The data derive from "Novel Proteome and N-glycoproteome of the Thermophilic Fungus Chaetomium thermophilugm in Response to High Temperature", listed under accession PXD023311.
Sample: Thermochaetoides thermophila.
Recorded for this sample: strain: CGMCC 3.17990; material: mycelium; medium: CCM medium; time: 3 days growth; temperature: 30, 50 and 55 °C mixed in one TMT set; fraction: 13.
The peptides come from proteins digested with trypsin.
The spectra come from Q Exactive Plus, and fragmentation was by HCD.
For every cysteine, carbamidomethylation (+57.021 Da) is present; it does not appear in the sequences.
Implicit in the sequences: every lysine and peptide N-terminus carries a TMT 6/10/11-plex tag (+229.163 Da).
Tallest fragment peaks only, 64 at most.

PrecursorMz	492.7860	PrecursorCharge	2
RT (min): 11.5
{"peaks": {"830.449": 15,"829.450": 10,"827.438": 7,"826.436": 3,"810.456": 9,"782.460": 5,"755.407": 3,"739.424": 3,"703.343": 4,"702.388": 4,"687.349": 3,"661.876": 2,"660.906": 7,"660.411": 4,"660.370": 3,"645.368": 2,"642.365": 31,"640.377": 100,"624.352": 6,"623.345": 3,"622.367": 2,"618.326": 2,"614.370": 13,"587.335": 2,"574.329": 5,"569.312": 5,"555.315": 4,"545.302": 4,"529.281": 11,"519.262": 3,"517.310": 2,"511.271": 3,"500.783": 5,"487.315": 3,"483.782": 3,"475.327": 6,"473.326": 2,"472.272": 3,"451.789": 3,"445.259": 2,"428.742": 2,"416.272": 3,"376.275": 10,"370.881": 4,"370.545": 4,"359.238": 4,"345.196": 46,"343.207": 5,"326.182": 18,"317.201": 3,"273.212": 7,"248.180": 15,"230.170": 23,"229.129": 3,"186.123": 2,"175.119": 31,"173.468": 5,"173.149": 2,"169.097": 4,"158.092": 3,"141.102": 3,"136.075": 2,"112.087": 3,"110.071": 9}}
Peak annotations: {"175.119": "y1 +R", "343.207": "y3 +PA", "640.377": "y6 +PSL", "345.196": "b1 +D", "529.281": "b3 +PS", "642.365": "b4 +L", "739.424": "b5 +P", "810.456": "b6 +A", "158.092": "y1-17", "229.129": "y2-17", "326.182": "y3-17", "622.367": "y6-18", "623.345": "y6-17", "511.271": "b3-18", "624.352": "b4-18", "317.201": "a1", "614.370": "a4", "782.460": "a6", "483.782": "p-18(2+)", "141.102": "internal PA-28", "169.097": "internal PA", "112.087": "imm(R-17)", "230.170": "tag ion"}
Potential peptides:
- DPSLPAR 95%
Modified residues: only the fixed ones | Elemental formula: C40[13C]4H74N11[15N]O13 | Calculated mass: 983.5603 Da | Intensity explained: 64% | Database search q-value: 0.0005 | Observed mass: 983.557 Da | Order not shown by the fragments: P2-S3